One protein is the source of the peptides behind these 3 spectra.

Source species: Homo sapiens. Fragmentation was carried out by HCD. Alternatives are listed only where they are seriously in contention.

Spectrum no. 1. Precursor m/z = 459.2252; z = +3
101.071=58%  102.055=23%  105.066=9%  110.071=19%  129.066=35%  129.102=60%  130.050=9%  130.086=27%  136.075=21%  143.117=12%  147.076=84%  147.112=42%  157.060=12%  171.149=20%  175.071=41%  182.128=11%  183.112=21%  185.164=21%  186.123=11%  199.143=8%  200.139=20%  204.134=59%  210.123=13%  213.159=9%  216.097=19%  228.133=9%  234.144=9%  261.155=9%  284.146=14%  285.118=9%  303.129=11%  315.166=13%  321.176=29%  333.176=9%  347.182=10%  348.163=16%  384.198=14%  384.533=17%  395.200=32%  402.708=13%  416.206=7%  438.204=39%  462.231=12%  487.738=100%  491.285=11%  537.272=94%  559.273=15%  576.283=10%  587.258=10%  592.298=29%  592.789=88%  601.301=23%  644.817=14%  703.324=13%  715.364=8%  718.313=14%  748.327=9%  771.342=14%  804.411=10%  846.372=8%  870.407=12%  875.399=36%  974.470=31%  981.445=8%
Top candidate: SSQVVC[Carbamidomethyl]RPEEGK
Assignment confidence: confident
Also possible: nothing close
Fragment ions:
101.071=58%[imm(Q)]  102.055=23%[imm(E)]  105.066=9%[?]  110.071=19%[?]  129.066=35%[?]  129.102=60%[y1-H2O]  130.050=9%[?]  130.086=27%[y1-NH3]  136.075=21%[?]  143.117=12%[?]  147.076=84%[a2]  147.112=42%[y1]  157.060=12%[b2-H2O]  171.149=20%[VV-CO internal]  175.071=41%[b2]  182.128=11%[?]  183.112=21%[?]  185.164=21%[?]  186.123=11%[y2-H2O]  199.143=8%[VV internal]  200.139=20%[QV-CO internal]  204.134=59%[y2]  210.123=13%[?]  213.159=9%[?]  216.097=19%[SQ internal]  228.133=9%[QV internal]  234.144=9%[?]  261.155=9%[?]  284.146=14%[?]  285.118=9%[b3-H2O]  303.129=11%[b3]  315.166=13%[y3-H2O]  321.176=29%[?]  333.176=9%[y3]  347.182=10%[?]  348.163=16%[?]  384.198=14%[?]  384.533=17%[?]  395.200=32%[?]  402.708=13%[?]  416.206=7%[VC[Carbamidomethyl]R internal]  438.204=39%[y7 2+]  462.231=12%[?]  487.738=100%[y8 2+]  491.285=11%[?]  537.272=94%[y9 2+]  559.273=15%[y5]  576.283=10%[?]  587.258=10%[?]  592.298=29%[y10-H2O 2+]  592.789=88%[y10-NH3 2+]  601.301=23%[y10 2+]  644.817=14%[y11 2+]  703.324=13%[?]  715.364=8%[?]  718.313=14%[?]  748.327=9%[?]  771.342=14%[?]  804.411=10%[?]  846.372=8%[?]  870.407=12%[?]  875.399=36%[y7]  974.470=31%[y8]  981.445=8%[?]

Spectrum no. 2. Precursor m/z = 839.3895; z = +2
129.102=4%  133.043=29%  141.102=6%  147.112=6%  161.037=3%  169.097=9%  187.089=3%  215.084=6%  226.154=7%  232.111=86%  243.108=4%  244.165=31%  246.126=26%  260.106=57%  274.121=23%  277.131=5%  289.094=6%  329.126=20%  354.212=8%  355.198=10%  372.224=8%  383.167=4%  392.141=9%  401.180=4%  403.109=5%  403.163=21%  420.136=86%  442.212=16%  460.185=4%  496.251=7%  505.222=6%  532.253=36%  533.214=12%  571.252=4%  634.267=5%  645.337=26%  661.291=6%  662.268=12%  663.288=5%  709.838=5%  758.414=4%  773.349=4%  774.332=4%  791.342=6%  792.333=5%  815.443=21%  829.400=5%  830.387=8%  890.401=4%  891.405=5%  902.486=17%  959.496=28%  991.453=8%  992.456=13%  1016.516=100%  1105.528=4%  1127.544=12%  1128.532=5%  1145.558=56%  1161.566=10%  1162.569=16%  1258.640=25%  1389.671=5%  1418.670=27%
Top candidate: C[Carbamidomethyl]VC[Carbamidomethyl]LEGGSGIIC[Carbamidomethyl]QPK
Assignment confidence: confident
Also possible: nothing close
Fragment ions:
129.102=4%[y1-H2O]  133.043=29%[a1]  141.102=6%[?]  147.112=6%[y1]  161.037=3%[?]  169.097=9%[?]  187.089=3%[?]  215.084=6%[?]  226.154=7%[y2-H2O]  232.111=86%[a2]  243.108=4%[?]  244.165=31%[y2]  246.126=26%[C[Carbamidomethyl]L-CO internal]  260.106=57%[b2]  274.121=23%[C[Carbamidomethyl]L internal]  277.131=5%[?]  289.094=6%[C[Carbamidomethyl]Q internal]  329.126=20%[?]  354.212=8%[y3-H2O]  355.198=10%[y3-NH3]  372.224=8%[y3]  383.167=4%[?]  392.141=9%[a3]  401.180=4%[?]  403.109=5%[?]  403.163=21%[C[Carbamidomethyl]LE internal]  420.136=86%[b3]  442.212=16%[?]  460.185=4%[C[Carbamidomethyl]LEG internal]  496.251=7%[?]  505.222=6%[a4]  532.253=36%[y4]  533.214=12%[b4]  571.252=4%[?]  634.267=5%[a5]  645.337=26%[y5]  661.291=6%[?]  662.268=12%[b5]  663.288=5%[?]  709.838=5%[y13 2+]  758.414=4%[y6]  773.349=4%[?]  774.332=4%[?]  791.342=6%[?]  792.333=5%[?]  815.443=21%[y7]  829.400=5%[?]  830.387=8%[prec-H2O 2+]  890.401=4%[?]  891.405=5%[?]  902.486=17%[?]  959.496=28%[y9]  991.453=8%[?]  992.456=13%[?]  1016.516=100%[y10]  1105.528=4%[?]  1127.544=12%[y11-H2O]  1128.532=5%[?]  1145.558=56%[y11]  1161.566=10%[?]  1162.569=16%[?]  1258.640=25%[y12]  1389.671=5%[?]  1418.670=27%[y13]

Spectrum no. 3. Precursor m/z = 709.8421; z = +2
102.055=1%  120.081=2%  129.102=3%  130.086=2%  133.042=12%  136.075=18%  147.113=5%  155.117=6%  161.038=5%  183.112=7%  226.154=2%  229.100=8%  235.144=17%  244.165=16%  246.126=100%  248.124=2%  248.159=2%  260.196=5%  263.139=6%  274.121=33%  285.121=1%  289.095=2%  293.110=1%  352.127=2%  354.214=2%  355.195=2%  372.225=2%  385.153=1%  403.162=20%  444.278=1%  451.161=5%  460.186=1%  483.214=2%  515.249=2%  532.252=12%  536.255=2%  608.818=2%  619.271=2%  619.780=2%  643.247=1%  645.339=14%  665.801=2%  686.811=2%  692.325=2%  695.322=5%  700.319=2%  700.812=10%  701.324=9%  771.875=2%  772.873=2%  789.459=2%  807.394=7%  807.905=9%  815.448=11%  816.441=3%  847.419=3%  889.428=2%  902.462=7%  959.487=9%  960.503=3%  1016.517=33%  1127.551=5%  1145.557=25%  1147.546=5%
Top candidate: C[Carbamidomethyl]LEGGSGIIC[Carbamidomethyl]QPK
Assignment confidence: confident
Also possible: nothing close
Fragment ions:
102.055=1%[imm(E)]  120.081=2%[?]  129.102=3%[y1-H2O]  130.086=2%[y1-NH3]  133.042=12%[a1]  136.075=18%[?]  147.113=5%[y1]  155.117=6%[?]  161.038=5%[?]  183.112=7%[?]  226.154=2%[y2-H2O]  229.100=8%[?]  235.144=17%[?]  244.165=16%[y2]  246.126=100%[a2]  248.124=2%[?]  248.159=2%[?]  260.196=5%[?]  263.139=6%[?]  274.121=33%[b2]  285.121=1%[?]  289.095=2%[C[Carbamidomethyl]Q internal]  293.110=1%[?]  352.127=2%[?]  354.214=2%[y3-H2O]  355.195=2%[y3-NH3]  372.225=2%[y3]  385.153=1%[b3-H2O]  403.162=20%[b3]  444.278=1%[?]  451.161=5%[?]  460.186=1%[b4]  483.214=2%[?]  515.249=2%[?]  532.252=12%[y4]  536.255=2%[?]  608.818=2%[?]  619.271=2%[?]  619.780=2%[?]  643.247=1%[b7-H2O]  645.339=14%[y5]  665.801=2%[?]  686.811=2%[?]  692.325=2%[?]  695.322=5%[?]  700.319=2%[?]  700.812=10%[?]  701.324=9%[prec-NH3 2+]  771.875=2%[?]  772.873=2%[?]  789.459=2%[?]  807.394=7%[?]  807.905=9%[?]  815.448=11%[y7]  816.441=3%[?]  847.419=3%[?]  889.428=2%[?]  902.462=7%[y8]  959.487=9%[y9]  960.503=3%[?]  1016.517=33%[y10]  1127.551=5%[y11-H2O]  1145.557=25%[y11]  1147.546=5%[?]

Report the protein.
Mucin-2 (MUC2, Q02817).